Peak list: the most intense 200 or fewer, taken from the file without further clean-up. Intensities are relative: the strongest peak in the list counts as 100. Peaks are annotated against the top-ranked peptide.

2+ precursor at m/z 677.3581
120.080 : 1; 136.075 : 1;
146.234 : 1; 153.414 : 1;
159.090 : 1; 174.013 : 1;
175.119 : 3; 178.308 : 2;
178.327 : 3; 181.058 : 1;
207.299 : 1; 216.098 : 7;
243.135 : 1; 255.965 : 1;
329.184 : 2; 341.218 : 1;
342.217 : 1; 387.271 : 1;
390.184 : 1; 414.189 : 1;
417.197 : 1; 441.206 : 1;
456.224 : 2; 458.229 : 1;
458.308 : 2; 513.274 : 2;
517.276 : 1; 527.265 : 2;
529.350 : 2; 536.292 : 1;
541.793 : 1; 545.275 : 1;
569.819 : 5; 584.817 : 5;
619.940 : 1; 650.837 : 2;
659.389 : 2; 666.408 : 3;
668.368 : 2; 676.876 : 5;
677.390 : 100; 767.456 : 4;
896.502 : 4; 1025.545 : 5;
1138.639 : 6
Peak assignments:
mz,ion
175.119,y1 +R
387.271,y3 +LV
458.308,y4 +A
529.350,y5 +A
666.408,y6 +H
767.456,y7 +T
896.502,y8 +E
1025.545,y9 +E
513.274,y9(2+)
1138.639,y10 +L
569.819,y10(2+)
216.098,b2 +SQ
329.184,b3 +L
458.229,b4 +E
441.206,b4-17
668.368,prec-18(2+)
243.135,internal LE
Assignment: SQLEETHAALVR (confidence 0.99)
Modifications: none | Formula: C57H96N18O20 | Monoisotopic mass: 1352.7048 Da | Matched intensity: 26% | Cleavages seen: 9 of 11 | Measured neutral mass: 1352.702 Da | Specificity: one end was not made by the enzyme

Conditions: Organisms in this study: Yarrowia lipolytica and Rhodotorula toruloides. Sample details: strain: IFO0880; material: cells; method: label-free data-dependent acquisition, Orbitrap Fusion Lumos. The digest was prepared with trypsin. Note that fragmentation was by HCD.